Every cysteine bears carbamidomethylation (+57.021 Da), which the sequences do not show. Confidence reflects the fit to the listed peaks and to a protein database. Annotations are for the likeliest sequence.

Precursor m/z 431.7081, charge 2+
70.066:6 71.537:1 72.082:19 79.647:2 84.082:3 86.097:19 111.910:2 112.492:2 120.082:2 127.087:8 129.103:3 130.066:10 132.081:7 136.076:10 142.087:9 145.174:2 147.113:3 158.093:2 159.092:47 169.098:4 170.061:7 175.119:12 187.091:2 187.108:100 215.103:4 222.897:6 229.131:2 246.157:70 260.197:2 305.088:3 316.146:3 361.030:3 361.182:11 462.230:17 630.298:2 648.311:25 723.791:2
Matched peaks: y1 +R at 175.12, y2 +A at 246.16, y3 +D at 361.18, y4 +T at 462.23, y5 +W at 648.31, b2 +DV at 215.10, y1-17 at 158.09, y2-17 at 229.13, y5-18 at 630.30, y5-17^2+ at 316.15, a2 at 187.11, immonium V at 72.08, immonium W at 159.09
ID: DVWTDAR - confident
Mods: none | Calculated monoisotopic mass: 861.3981 Da | Protein match: Carnitine O-acetyltransferase, mitochondrial (SMACR_01845, A0A8S9A5W8) | Taxon: Sordaria macrospora | Measured neutral mass: 861.402 Da | Order not fixed by the main ion series: D1-V2

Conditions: Organism: Sordaria macrospora. Recorded for this sample: genotype: wild type; medium: SWG medium. Enzyme used for proteolysis: trypsin. The fragmentation method was HCD, and the measurements were made on Q Exactive HF.